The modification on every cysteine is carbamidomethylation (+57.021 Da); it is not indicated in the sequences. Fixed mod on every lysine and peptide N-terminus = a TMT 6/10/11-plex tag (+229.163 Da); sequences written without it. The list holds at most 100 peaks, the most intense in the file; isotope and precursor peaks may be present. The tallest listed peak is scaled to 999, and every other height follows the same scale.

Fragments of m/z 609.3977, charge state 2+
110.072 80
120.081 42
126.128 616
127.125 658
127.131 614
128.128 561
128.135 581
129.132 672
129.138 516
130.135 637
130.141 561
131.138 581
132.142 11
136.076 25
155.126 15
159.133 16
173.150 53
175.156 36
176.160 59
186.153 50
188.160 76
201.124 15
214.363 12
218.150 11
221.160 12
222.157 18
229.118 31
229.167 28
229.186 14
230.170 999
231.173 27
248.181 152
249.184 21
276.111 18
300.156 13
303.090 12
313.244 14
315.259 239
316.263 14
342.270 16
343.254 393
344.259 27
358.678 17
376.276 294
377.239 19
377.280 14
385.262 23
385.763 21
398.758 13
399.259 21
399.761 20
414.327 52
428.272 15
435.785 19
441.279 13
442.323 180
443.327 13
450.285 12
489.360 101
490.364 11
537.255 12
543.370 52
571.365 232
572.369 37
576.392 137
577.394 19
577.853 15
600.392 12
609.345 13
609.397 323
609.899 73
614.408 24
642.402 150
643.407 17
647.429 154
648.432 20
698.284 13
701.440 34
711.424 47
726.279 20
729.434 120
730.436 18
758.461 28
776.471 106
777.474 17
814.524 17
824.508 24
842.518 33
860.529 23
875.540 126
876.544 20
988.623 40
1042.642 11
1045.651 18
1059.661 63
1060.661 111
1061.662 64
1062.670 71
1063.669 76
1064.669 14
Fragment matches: y1 at 376.276, y2 at 489.360, y3 at 576.392, y4 at 647.429, y5 at 776.471, y6 at 875.540, b1 at 343.254, b2 at 442.323, b3 at 571.365, b4 at 642.402, b5 at 729.434, b6 at 842.518, y5-H2O at 758.461, b5-H2O at 711.424, b6-H2O at 824.508, a1 at 315.259, a2 at 414.327, a3 at 543.370, a4 at 614.408, a5 at 701.440, a6 at 814.524, precursor-H2O++ at 600.392, precursor++ at 609.397, internal SL at 201.124, internal VE at 229.118, internal VEA at 300.156, cleaved tag at 230.170, reporter at 126.128, reporter at 127.125, reporter at 127.131, reporter at 128.128, reporter at 128.135, reporter at 129.132, reporter at 129.138, reporter at 130.135, reporter at 130.141, reporter at 131.138, reporter M+1 at 132.142, cleaved tag M+1 at 231.173, a1 M+1 at 316.263, b1 M+1 at 344.259, y1 M+1 at 377.280, b2 M+1 at 443.327, y2 M+1 at 490.364, b3 M+1 at 572.369, y3 M+1 at 577.394, precursor++ M+1 at 609.899, b4 M+1 at 643.407, y4 M+1 at 648.432, b5 M+1 at 730.436, y5 M+1 at 777.474, y6 M+1 at 876.544
Possible sequences:
1. LVEASLK | 99%
Molecular formula: C50[13C]8H102N10[15N]2O15
Calculated mass: 1216.7797 Da
Error: +1.0 ppm
Intensity explained: 87%
Cleavages seen: 6 of 6
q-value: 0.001
Precursor neutral mass: 1216.781 Da

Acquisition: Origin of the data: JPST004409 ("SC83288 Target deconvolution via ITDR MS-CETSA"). Sample species: Plasmodium falciparum. Experimental condition: run type: fraction series; material: live cells; treatment: SC83288 dose series and vehicle (DMSO); thermal challenge temperature: 37 °C; TMT channels: 10-point SC83288 concentration range and DMSO; fraction: 8. Digestion enzyme: trypsin. Fragmentation: HCD; instrument: Q Exactive.